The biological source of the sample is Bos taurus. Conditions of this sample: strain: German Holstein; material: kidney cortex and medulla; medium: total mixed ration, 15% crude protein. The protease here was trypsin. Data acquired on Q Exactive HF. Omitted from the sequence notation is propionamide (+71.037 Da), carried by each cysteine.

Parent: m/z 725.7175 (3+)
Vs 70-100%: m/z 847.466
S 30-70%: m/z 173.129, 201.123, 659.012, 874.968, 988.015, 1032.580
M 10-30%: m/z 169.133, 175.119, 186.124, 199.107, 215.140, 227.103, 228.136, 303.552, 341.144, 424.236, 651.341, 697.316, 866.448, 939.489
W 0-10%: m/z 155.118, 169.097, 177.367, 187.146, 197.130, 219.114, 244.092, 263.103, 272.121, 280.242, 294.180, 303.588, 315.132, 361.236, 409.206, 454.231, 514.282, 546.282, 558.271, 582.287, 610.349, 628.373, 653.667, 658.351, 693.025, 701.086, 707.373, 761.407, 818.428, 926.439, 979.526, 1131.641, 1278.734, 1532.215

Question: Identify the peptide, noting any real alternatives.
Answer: VTPENLQDFVGKPVFTVER (secure, 99%)

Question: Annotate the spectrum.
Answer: y7 at 847.466, y17^3+ at 659.012, y17^2+ at 988.015, y15^2+ at 874.968, a2 at 173.129, y9 at 1032.580, b2 at 201.123, internal-GK at 186.124, y1 at 175.119, y5 at 651.341, internal-PENLQD at 697.316, internal-TP at 199.107, internal-PEN at 341.144, internal-PE at 227.103, y7^2+ at 424.236, y16^2+ at 939.489, y15-NH3^2+ at 866.448, internal-PV-CO at 169.133, internal-NL at 228.136, internal-PENLQ at 582.287, b4-H2O at 409.206, y13^2+ at 761.407, y10 at 1131.641, internal-PV at 197.130, internal-PENL at 454.231, internal-EN at 244.092, internal-DF at 263.103